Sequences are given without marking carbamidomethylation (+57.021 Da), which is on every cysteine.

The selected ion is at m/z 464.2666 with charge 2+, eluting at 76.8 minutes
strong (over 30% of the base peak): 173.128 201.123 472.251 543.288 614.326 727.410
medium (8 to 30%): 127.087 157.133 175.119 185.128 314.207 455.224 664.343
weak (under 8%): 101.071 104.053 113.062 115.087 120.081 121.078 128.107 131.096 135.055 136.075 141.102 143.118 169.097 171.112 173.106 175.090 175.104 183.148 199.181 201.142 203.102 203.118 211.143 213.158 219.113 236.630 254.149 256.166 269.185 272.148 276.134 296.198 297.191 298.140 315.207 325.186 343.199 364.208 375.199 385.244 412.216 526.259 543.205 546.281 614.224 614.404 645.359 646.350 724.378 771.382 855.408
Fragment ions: y1 +R at 175.119; y3 +AE at 375.199; y4 +P at 472.251; y4²⁺ at 236.630; y5 +A at 543.288; y5²⁺ at 272.148; y6 +A at 614.326; y7 +I at 727.410; y7²⁺ at 364.208; b2 +SL at 201.123; b3 +I at 314.207; b4 +A at 385.244; y4-NH3 at 455.224; y5-NH3 at 526.259; b3-H2O at 296.198; a2 at 173.128; int. AP-CO at 141.102; int. IA-CO at 157.133; int. AP at 169.097; int. IA at 185.128; int. IAA at 256.166; int. PAE at 298.140
Putative peptide: SLIAAPAER - high, 99%
Molecular formula: C40H70N12O13
Intensity explained: 81%
Bond coverage: 6 of 8
Protein match: Plastocyanin-like domain-containing protein (LOC112273318, A0A2K1IW34)
Observed mass: 926.519 Da
Termini: one end was not made by the enzyme

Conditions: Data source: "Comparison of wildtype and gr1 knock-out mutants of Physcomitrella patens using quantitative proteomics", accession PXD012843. Source organism: Physcomitrium patens. Experimental condition: material: protonema; treatment: high light; time: 1 h; mixed genotypes: wild type background (plastid roGFP2 sensor line) and gr1 knockout. Proteins were proteolysed with trypsin. Instrument: Q Exactive (fragmentation by HCD).